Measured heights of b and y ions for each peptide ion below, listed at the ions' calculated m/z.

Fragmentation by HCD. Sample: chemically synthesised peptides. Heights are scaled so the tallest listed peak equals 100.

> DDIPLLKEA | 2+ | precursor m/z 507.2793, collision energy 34
[219.098, 2.1] "y2" | [231.061, 42.4] "b2" | [335.710, 50.9] "y6 2+" | [344.145, 6.5] "b3" | [347.193, 41.7] "y3" |
[392.252, 2.3] "y7 2+" | [441.198, 4.0] "b4" | [460.277, 24.0] "y4" | [554.282, 3.0] "b5" | [573.361, 10.9] "y5" |
[667.366, 0.9] "b6" | [670.413, 100.0] "y6" | [783.497, 2.4] "y7" | [924.504, 1.2] "b8"

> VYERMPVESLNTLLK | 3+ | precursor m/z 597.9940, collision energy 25
[147.113, 7.2] "y1" | [260.197, 5.1] "y2" | [263.139, 14.9] "b2" | [274.645, 1.2] "b4 2+" | [340.165, 9.8] "b5 2+" |
[351.231, 1.0] "y6 2+" | [373.281, 2.1] "y3" | [388.692, 23.1] "b6 2+" | [392.182, 1.3] "b3" | [394.747, 2.6] "y7 2+" |
[438.226, 9.6] "b7 2+" | [459.269, 1.7] "y8 2+" | [474.329, 5.5] "y4" | [502.747, 8.4] "b8 2+" | [546.263, 3.8] "b9 2+" |
[548.283, 3.3] "b4" | [557.329, 5.7] "y10 2+" | [588.372, 18.8] "y5" | [602.805, 1.1] "b10 2+" | [622.850, 0.9] "y11 2+" |
[679.323, 24.4] "b5" | [700.900, 9.0] "y12 2+" | [701.456, 9.4] "y6" | [710.350, 2.5] "b12 2+" | [765.421, 100.0] "y13 2+" |
[766.893, 0.5] "b13 2+" | [776.376, 5.4] "b6" | [788.488, 31.7] "y7" | [823.435, 0.6] "b14 2+" | [846.953, 76.3] "y14 2+" |
[875.444, 15.4] "b7" | [917.530, 39.8] "y8" | [1004.487, 6.7] "b8" | [1016.599, 3.5] "y9" | [1091.519, 2.9] "b9" |
[1113.651, 2.2] "y10" | [1204.603, 0.6] "b10" | [1244.692, 0.6] "y11"

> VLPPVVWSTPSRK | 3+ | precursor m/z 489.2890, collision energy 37
[147.113, 6.7] "y1" | [213.160, 25.0] "b2" | [244.153, 23.4] "y4 2+" | [294.677, 3.1] "y5 2+" | [303.214, 1.9] "y2" |
[390.246, 11.5] "y3" | [431.233, 3.5] "y7 2+" | [480.767, 5.8] "y8 2+" | [487.299, 100.0] "y4" | [530.301, 1.2] "y9 2+" |
[578.827, 17.8] "y10 2+" | [588.346, 19.0] "y5" | [627.354, 52.9] "y11 2+" | [675.378, 47.4] "y6" | [861.458, 57.0] "y7" |
[960.526, 38.4] "y8" | [1059.595, 15.4] "y9" | [1156.647, 19.0] "y10"